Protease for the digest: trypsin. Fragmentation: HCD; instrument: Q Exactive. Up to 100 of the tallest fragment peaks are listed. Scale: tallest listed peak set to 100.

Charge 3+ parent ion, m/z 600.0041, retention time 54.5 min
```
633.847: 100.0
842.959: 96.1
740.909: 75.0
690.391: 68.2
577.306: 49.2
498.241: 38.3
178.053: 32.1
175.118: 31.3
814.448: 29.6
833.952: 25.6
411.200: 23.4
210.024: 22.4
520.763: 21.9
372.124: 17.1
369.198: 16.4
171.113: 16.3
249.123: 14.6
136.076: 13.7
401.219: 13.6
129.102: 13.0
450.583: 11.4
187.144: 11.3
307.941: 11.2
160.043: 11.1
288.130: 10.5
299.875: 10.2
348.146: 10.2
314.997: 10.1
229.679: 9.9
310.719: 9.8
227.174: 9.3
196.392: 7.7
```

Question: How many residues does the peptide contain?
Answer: Residues: 16.

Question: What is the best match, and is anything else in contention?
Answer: LGFTIILLTGRDEGHR 99%

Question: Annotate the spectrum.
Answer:
* 633.847 = y11 2+
* 842.959 = y15 2+
* 740.909 = y13 2+
* 690.391 = y12 2+
* 577.306 = y10 2+
* 498.241 = y4
* 175.118 = y1
* 814.448 = y14 2+
* 833.952 = y15-H2O 2+
* 520.763 = y9 2+
* 369.198 = y3
* 171.113 = b2
* 249.123 = int(FT)
* 401.219 = b4-H2O
* 227.174 = int(II)